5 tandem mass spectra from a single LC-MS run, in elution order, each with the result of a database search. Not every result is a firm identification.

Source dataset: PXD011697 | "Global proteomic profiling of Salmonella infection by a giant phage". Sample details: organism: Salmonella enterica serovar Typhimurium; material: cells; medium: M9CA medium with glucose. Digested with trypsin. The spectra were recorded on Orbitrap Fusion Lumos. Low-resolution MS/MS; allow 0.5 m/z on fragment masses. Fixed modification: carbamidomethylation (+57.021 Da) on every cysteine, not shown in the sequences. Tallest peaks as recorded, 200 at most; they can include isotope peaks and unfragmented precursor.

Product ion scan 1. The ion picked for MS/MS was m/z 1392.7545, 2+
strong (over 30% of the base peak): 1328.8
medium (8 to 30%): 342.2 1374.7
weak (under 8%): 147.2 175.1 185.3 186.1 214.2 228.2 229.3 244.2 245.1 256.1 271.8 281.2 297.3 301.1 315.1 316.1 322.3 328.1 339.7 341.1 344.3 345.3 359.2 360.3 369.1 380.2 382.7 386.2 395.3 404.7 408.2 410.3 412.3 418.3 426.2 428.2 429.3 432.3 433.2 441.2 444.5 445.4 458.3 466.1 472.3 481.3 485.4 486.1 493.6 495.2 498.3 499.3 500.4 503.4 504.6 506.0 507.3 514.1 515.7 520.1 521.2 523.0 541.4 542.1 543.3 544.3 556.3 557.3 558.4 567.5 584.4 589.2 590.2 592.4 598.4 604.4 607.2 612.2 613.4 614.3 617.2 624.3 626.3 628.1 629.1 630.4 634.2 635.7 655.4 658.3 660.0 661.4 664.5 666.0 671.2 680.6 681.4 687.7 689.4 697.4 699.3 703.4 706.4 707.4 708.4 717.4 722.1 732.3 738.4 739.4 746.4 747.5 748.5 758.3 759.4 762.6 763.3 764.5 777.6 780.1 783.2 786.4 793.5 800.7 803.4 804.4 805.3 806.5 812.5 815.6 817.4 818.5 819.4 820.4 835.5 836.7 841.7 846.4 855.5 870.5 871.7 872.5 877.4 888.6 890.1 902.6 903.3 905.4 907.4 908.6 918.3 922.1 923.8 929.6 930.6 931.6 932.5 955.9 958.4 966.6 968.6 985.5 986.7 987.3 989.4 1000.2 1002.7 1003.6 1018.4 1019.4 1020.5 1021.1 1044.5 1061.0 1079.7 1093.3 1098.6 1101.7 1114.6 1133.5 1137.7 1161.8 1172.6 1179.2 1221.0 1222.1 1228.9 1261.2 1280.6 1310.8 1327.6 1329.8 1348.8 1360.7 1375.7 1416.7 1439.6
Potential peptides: unassigned

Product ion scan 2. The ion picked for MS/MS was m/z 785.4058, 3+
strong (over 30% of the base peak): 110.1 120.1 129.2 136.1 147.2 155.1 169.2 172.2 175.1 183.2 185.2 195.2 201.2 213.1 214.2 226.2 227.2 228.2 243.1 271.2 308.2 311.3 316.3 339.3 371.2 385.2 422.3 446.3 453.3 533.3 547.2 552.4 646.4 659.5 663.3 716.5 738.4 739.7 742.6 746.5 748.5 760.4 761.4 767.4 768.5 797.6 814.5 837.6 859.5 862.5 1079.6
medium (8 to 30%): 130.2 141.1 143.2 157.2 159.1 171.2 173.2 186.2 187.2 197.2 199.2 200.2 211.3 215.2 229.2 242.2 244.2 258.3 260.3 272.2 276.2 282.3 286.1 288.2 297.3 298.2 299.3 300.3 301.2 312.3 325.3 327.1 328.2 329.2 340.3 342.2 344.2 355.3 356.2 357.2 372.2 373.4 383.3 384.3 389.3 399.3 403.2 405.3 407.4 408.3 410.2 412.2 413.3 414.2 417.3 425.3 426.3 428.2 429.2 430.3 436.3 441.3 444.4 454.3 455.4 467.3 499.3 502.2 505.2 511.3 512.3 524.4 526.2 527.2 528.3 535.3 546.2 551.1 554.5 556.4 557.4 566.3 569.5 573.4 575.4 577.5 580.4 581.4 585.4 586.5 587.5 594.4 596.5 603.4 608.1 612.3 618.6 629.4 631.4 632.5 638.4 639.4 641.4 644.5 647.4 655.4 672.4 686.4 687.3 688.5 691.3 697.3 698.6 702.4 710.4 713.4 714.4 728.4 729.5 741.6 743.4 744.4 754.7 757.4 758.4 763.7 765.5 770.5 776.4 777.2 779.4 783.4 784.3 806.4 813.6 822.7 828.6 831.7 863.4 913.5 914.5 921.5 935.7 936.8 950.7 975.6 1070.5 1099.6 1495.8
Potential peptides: {"GHIPGALNVPW[Dioxidation]TELVYEGELK": 0.85}
Calculated mass: 2353.1954 Da
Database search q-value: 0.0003
Annotated peaks:
110.1	immonium H
129.2	y(1)-H2O
136.1	immonium Y
147.2	y(1)
195.2	b(2) or y(3)++
242.2	y(2)-H2O
260.3	y(2)
308.2	b(3)
389.3	y(3)
405.3	b(4)
446.3	y(4)
533.3	b(6)
575.4	y(5)
638.4	b(12)++
646.4	b(7)
738.4	y(6)
748.5	y(12)++
760.4	b(8)
761.4	b(8) isotope
837.6	y(7)
859.5	b(9)
975.6	y(17)++
1079.6	y(9)
1495.8	y(12)

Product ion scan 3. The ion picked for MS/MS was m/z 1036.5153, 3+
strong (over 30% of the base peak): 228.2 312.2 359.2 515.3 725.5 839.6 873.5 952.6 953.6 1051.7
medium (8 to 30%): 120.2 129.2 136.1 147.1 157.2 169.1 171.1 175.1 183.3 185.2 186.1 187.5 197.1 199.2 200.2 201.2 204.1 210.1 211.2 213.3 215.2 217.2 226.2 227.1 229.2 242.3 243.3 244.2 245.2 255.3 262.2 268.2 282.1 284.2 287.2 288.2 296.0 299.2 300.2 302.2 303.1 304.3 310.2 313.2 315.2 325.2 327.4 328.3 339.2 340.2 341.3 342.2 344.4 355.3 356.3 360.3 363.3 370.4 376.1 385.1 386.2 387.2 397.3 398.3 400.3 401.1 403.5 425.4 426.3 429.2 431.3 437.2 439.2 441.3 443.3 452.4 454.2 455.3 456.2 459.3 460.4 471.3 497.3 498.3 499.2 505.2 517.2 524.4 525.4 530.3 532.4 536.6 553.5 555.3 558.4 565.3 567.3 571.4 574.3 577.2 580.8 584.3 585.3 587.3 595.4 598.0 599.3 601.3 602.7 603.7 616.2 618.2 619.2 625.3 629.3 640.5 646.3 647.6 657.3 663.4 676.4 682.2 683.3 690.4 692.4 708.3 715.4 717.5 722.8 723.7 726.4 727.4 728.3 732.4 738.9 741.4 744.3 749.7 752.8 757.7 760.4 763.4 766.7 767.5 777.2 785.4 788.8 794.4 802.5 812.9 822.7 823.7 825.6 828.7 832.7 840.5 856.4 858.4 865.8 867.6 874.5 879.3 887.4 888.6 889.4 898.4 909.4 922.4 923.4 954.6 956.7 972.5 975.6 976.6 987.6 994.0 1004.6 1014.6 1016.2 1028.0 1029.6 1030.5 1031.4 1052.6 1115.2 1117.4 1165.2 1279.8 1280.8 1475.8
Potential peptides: {"GQGLDSNQSDSAAMTSMLIGLGVAQSGQVVGK with an M+1 precursor": 0.75}
Annotated peaks:
147.1	y(1)
204.1	y(2)
303.1	y(3)
356.3	b(4)
471.3	b(5)
515.3	y(11)++
530.3	y(5)
558.4	b(6)
587.3	y(6)
802.5	y(8)
822.7	y(17)++
873.5	y(9)
874.5	y(9) isotope
887.4	b(9)
972.5	y(10)
1029.6	y(11)

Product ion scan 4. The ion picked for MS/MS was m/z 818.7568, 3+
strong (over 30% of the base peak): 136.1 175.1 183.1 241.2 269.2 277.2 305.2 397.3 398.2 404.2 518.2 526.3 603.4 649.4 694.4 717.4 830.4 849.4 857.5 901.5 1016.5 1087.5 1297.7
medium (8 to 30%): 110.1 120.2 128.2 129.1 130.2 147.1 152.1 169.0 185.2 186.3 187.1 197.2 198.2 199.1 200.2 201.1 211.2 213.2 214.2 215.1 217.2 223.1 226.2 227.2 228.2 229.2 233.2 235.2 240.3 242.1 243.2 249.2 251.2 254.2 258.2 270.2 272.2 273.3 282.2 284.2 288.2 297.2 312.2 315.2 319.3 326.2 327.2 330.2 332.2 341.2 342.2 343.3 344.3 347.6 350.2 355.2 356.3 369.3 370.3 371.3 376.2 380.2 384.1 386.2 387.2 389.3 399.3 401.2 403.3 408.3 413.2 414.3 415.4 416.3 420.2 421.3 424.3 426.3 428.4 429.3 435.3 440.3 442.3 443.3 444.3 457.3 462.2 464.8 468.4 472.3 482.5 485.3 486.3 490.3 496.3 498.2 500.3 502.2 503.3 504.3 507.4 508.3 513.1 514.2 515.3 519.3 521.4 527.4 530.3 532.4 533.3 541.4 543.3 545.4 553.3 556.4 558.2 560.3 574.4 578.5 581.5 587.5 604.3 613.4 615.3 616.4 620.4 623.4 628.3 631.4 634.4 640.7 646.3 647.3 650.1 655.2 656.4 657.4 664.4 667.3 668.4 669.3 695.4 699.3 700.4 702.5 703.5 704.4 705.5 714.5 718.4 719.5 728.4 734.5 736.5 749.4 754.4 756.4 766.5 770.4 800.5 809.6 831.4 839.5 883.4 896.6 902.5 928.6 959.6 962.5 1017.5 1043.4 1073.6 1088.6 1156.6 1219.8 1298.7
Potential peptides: {"[Carbamyl]-LLEQPAYADLPIADALNAELDR": 0.70}
Annotated peaks:
136.1	immonium Y
175.1	y(1)
403.3	y(3)
532.4	y(4)
603.4	y(5)
604.3	y(5) isotope
649.4	y(12)++
717.4	y(6)
718.4	y(6) isotope
830.4	y(7)
831.4	y(7) isotope
901.5	y(8)
902.5	y(8) isotope
1016.5	y(9)
1017.5	y(9) isotope
1087.5	y(10)
1088.6	y(10) isotope
1297.7	y(12)
1298.7	y(12) isotope

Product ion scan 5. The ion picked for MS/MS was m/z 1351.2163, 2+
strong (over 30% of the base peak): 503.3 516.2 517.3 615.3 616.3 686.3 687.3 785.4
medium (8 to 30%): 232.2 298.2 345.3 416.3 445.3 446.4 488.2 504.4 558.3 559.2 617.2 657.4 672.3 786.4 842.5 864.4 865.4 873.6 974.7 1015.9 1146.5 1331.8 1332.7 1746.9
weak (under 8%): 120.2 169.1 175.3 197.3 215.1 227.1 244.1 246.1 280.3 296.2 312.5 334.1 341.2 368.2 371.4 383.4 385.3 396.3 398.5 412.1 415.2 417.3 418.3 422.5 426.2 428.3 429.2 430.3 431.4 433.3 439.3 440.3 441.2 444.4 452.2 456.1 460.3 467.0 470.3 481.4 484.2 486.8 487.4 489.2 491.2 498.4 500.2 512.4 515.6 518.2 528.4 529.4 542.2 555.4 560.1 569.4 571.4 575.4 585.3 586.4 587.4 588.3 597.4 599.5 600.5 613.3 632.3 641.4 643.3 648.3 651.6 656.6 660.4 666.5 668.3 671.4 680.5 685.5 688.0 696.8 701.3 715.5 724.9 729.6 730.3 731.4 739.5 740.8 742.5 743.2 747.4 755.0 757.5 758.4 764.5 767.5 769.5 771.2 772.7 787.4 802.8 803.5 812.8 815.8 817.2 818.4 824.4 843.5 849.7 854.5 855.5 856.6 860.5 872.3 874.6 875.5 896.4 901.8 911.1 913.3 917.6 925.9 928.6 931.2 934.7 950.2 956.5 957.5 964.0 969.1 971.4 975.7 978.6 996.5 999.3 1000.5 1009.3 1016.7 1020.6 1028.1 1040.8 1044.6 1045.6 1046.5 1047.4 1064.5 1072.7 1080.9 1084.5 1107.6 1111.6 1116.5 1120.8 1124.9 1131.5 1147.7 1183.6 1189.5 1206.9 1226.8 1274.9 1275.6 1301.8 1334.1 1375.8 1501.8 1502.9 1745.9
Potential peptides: {"[Delta:H(2)C(2)]-VGDFAVAVGNPFGLGQTATSGIISALGR": 0.90}
Calculated mass: 2700.4235 Da
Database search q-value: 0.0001
Annotated peaks:
215.1	y(2)-NH3
232.2	y(2)
298.2	b(3)
345.3	y(3)
416.3	y(4)
445.3	b(4)
488.2	a(5)
498.4	b(5)-H2O
503.3	y(5)
504.4	y(5) isotope
516.2	b(5)
517.3	b(5) isotope
597.4	b(6)-H2O
615.3	b(6)
616.3	b(6) isotope
657.4	y(14)-H2O++
668.3	b(7)-H2O
686.3	b(7)
687.3	b(7) isotope
729.6	y(7)
757.5	a(8)
767.5	b(8)-H2O
769.5	y(8)-NH3
785.4	b(8)
842.5	b(9)
843.5	b(9) isotope
855.5	y(9)-H2O
873.6	y(9)
874.6	y(9) isotope
974.7	y(10)
975.7	y(10) isotope
1045.6	y(11)
1046.5	y(11) isotope
1146.5	y(12)
1147.7	y(12) isotope
1183.6	b(12)-NH3
1331.8	y(14)
1332.7	y(14) isotope
1501.8	y(16)
1502.9	y(16) isotope
1745.9	y(18)